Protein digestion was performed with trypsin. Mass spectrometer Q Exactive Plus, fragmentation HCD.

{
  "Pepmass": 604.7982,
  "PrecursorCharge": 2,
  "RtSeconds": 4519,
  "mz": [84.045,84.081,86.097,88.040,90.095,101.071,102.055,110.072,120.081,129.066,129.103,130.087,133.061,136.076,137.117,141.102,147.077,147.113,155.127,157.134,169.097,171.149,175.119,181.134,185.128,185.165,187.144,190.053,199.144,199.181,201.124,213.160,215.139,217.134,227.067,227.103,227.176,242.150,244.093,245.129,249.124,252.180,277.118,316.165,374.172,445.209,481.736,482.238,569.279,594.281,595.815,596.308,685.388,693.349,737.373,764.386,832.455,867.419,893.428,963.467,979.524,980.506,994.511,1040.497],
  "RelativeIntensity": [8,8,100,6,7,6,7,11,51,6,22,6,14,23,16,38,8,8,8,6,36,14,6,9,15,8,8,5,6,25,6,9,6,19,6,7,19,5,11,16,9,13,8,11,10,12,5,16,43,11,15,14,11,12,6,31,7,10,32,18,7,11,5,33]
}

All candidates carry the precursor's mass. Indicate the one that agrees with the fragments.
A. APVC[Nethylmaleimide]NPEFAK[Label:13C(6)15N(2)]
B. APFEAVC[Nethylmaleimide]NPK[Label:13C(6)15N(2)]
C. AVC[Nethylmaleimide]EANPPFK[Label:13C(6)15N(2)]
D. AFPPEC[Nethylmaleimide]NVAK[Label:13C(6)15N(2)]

Answer: B

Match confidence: 99%
Annotation: {"120.081": "F immonium", "569.279": "y9++", "141.102": "a2", "169.097": "b2", "1040.497": "y8", "893.428": "y7", "764.386": "y6", "137.117": "y1-H2O", "252.180": "y2", "693.349": "y5", "445.209": "b4", "594.281": "y4", "316.165": "b3", "374.172": "int. PFE", "84.045": "E-H2O immonium", "155.127": "y1", "102.055": "E immonium"}